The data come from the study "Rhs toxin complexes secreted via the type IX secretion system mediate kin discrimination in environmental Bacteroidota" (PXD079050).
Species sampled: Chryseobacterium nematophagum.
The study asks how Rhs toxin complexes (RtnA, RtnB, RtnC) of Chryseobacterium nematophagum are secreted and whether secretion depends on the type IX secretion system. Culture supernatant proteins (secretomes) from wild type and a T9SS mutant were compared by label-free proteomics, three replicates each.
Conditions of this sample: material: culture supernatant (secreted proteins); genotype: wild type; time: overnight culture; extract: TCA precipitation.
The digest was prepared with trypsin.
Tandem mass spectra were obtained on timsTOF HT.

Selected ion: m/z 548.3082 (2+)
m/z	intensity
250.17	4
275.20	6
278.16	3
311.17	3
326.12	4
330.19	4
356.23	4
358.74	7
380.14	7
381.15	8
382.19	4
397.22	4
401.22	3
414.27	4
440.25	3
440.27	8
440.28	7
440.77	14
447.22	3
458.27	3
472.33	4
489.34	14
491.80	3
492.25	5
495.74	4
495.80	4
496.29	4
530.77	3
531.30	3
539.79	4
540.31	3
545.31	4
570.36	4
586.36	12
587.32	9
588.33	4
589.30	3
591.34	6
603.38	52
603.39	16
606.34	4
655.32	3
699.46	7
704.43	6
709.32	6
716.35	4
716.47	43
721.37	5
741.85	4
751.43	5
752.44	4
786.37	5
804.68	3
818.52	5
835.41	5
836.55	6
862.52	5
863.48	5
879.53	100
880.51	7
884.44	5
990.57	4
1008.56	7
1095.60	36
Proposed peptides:
1. SEYINTLKK | almost certain
Chemical formula: C49H82N12O16 | Calculated monoisotopic mass: 1094.5972 Da | Mass error: +4.3 ppm | Explained intensity: 55% | Taxon: Chryseobacterium nematophagum | Neutral mass: 1094.602 Da
Annotation: y(2) +KK (275.20), y(4) +TL (489.34), y(5) +N (603.38), y(6) +I (716.47), y(6)(2+) (358.74), y(7) +Y (879.53), y(7)(2+) (440.27), y(8) +E (1008.56), b(3) +SEY (380.14), y(5)-17 (586.36), y(8)-18 (990.57), parent-17(2+) (539.79), parent (1095.60), internal YINT (492.25)